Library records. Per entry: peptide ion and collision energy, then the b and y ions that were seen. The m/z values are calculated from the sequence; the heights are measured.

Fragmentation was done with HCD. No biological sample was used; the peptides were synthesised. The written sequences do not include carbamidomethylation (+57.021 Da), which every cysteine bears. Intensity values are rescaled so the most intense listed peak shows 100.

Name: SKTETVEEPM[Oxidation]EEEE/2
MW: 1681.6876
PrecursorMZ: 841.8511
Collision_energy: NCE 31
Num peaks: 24
148.06 31 y1
216.13 24 b2
277.10 18 y2
317.18 9 b3
446.22 18 b4
452.72 1 b8++
501.24 5 b9++
535.19 9 y4
547.27 16 b5
574.76 7 b10++
639.28 10 b11++
646.34 36 b6
682.22 3 y5
703.80 5 b12++
768.32 3 b13++
775.38 29 b7
779.28 100 y6
904.43 59 b8
908.32 7 y7
1001.48 2 b9
1037.36 3 y8
1148.51 13 b10
1277.56 11 b11
1406.60 11 b12

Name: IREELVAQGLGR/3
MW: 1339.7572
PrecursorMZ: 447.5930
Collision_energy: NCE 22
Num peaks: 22
175.12 2 y1
232.14 11 y2
265.66 13 y5++
270.19 1 b2
301.17 20 y6++
321.18 6 b5++
345.22 9 y3
350.71 3 y7++
370.72 14 b6++
399.24 1 b3
402.25 100 y4
406.24 13 b7++
470.27 3 b8++
498.78 4 b9++
528.28 15 b4
530.30 59 y5
601.34 69 y6
641.36 88 b5
700.41 5 y7
740.43 78 b6
811.47 27 b7
996.55 2 b9

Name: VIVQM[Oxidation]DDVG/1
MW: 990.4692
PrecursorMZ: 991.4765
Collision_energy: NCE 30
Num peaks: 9
213.16 100 b2
312.23 38 b3
440.29 35 b4
552.20 25 y5
587.32 23 b5
680.26 21 y6
702.35 8 b6
817.38 44 b7
916.44 6 b8

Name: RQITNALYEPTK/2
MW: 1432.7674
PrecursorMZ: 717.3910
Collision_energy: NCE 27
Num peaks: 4
345.21 100 y3
797.46 25 b7
960.53 25 b8
1089.57 88 b9

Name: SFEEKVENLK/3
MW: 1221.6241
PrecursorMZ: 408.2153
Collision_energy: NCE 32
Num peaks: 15
147.11 100 y1
235.11 27 b2
260.20 28 y2
364.15 3 b3
365.73 22 y6++
374.24 29 y3
430.25 8 y7++
494.77 17 y8++
503.28 60 y4
568.30 21 y9++
602.35 85 y5
720.36 4 b6
730.45 35 y6
859.49 17 y7
988.53 5 y8

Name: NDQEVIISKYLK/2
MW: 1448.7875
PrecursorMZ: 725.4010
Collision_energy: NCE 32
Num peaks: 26
147.11 30 y1
230.08 44 b2
260.20 20 y2
358.14 64 b3
423.26 33 y3
432.78 2 y7++
482.32 3 y8++
487.18 76 b4
546.84 2 y9++
551.36 19 y4
586.25 32 b5
610.87 10 y10++
638.39 68 y5
668.38 10 y11++
699.33 13 b6
751.47 74 y6
812.41 4 b7
864.56 100 y7
899.45 2 b8
963.62 64 y8
1027.54 2 b9
1092.67 45 y9
1190.61 6 b10
1220.72 9 y10
1303.69 3 b11
1335.75 1 y11

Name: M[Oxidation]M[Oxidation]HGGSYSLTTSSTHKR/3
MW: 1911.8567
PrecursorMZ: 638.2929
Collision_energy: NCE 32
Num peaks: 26
175.12 33 y1
220.64 5 y3++
271.16 5 y4++
295.08 8 b2
303.21 13 y2
314.68 8 y5++
358.20 15 y6++
398.64 8 b7++
408.72 33 y7++
440.27 15 y3
442.16 15 b8++
459.24 28 y8++
541.32 13 y4
549.22 18 b10++
628.35 44 y5
712.86 15 y13++
715.38 85 y6
741.37 44 y14++
796.28 15 b7
809.90 56 y15++
816.43 100 y7
883.31 31 b8
917.48 82 y8
996.39 13 b9
1030.56 8 y9
1097.44 10 b10

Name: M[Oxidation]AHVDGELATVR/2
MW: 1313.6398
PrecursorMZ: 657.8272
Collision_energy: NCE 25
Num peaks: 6
356.14 17 b3
455.21 17 b4
548.79 100 y10++
745.42 17 y7
860.45 42 y8
959.52 25 y9

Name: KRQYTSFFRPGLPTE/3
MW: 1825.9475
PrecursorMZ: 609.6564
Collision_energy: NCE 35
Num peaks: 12
148.06 22 y1
249.11 13 y2
285.20 3 b2
346.16 22 y3
607.83 14 b9++
677.37 3 b5
684.86 29 b11++
741.40 100 b12++
769.42 3 y7
840.45 7 b14++
916.49 4 y8
1063.56 1 y9

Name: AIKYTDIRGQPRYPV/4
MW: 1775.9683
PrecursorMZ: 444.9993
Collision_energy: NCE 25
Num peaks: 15
185.13 3 b2
215.14 6 y2
378.20 2 y3
467.27 19 b12+++
486.77 2 y8++
521.62 100 b13+++
531.62 20 y13+++
543.31 14 y9++
553.97 2 b14+++
569.32 7 y14+++
600.83 7 y10++
631.36 3 y5
651.35 4 y11++
692.36 10 b6
732.88 12 y12++

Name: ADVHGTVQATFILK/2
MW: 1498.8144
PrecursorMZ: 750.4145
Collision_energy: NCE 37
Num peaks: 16
147.11 100 y1
260.20 60 y2
373.28 19 y3
404.70 12 b8++
423.20 39 b4
520.35 14 y4
581.27 37 b6
607.85 27 y11++
621.40 15 y5
680.34 31 b7
808.39 33 b8
879.43 24 b9
980.48 19 b10
1020.61 13 y9
1077.63 30 y10
1127.55 25 b11